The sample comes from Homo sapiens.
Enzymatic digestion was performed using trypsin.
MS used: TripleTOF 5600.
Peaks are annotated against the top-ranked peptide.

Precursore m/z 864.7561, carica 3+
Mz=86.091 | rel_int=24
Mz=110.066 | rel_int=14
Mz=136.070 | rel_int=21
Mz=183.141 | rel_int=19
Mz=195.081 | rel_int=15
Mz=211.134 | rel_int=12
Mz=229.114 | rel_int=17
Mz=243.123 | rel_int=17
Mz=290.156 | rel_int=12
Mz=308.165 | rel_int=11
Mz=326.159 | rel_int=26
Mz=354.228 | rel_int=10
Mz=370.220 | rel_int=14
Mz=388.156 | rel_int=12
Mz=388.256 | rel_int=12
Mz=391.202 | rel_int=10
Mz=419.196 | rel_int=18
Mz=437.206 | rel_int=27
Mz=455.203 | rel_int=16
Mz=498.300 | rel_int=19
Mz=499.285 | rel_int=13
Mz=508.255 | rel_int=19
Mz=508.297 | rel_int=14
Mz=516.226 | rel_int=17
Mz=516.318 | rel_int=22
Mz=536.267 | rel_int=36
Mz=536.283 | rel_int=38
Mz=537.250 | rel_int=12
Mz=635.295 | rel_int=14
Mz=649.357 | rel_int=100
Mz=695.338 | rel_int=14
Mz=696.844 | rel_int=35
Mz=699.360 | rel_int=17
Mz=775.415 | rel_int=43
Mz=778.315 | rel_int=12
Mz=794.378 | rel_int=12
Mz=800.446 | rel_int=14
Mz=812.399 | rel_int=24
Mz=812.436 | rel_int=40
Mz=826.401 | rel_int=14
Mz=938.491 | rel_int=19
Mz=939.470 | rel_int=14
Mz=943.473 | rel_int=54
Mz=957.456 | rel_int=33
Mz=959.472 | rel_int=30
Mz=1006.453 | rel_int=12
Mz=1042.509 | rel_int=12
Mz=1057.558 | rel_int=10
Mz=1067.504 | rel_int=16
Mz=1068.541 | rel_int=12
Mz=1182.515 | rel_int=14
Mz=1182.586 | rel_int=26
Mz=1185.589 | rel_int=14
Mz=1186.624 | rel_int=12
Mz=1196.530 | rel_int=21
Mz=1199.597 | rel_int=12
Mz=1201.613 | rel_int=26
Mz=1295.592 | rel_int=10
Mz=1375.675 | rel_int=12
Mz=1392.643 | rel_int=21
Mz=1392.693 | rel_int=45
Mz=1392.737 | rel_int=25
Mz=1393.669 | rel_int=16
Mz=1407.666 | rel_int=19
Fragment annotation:
388.256: y3 +QLK
516.318: y4 +Q
775.415: y6 +C(+57.02)V
938.491: y7 +Y
1067.504: y8 +E
1392.693: y11 +PID
696.844: y11++
536.267: b9++
499.285: y4-NH3
1375.675: y11-NH3
1393.669: b12-NH3
516.226: internal C(+57.02)VQQ
778.315: internal PIDEYC(+57.02)
Proposed peptides: {"KGFEVIYM(+15.99)SEPIDEYC(+57.02)VQQLK": "90%"}
Mods: oxidation on M8 and carbamidomethylation on C16
Molecular formula: C116H178N26O37S2
Calculated mass: 2591.2288 Da
Precursor error: +6.8 ppm
Bond coverage: 7 of 20
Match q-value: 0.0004
Organism: Homo sapiens